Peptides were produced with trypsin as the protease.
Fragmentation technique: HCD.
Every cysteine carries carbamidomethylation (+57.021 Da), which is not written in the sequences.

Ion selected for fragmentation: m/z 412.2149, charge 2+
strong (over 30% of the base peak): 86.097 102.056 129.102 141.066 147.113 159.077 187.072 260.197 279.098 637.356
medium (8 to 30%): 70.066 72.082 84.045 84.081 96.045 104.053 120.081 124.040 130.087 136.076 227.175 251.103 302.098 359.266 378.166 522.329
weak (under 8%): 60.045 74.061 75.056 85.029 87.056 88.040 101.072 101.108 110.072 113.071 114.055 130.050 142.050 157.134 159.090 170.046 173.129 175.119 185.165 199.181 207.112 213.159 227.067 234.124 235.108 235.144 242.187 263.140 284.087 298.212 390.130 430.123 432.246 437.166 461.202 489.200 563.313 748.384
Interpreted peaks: 159.077 a(2) | 260.197 y(2) | 147.113 y(1) | 86.097 immonium L/I | 279.098 int DY | 187.072 b(2) | 129.102 y(1)-18 | 102.056 immonium E | 637.356 y(5) | 72.082 immonium V | 378.166 int DYV | 130.087 y(1)-17 | 136.076 immonium Y | 84.081 immonium K-17 | 84.045 immonium E-18 | 251.103 int DY-28 | 359.266 y(3) | 522.329 y(4) | 302.098 b(3) | 242.187 y(2)-18 | 263.140 int YV | 235.144 int YV-28 | 88.040 immonium D | 185.165 int VL-28 | 748.384 y(6)-18 | 284.087 b(3)-18 | 213.159 int VL | 101.108 immonium K
Leading candidate: GEDYVLK
Certainty: very strong
Also possible: none
Precursor mass error: +3.5 ppm
Explained intensity: 74%
Bonds covered: 5 of 6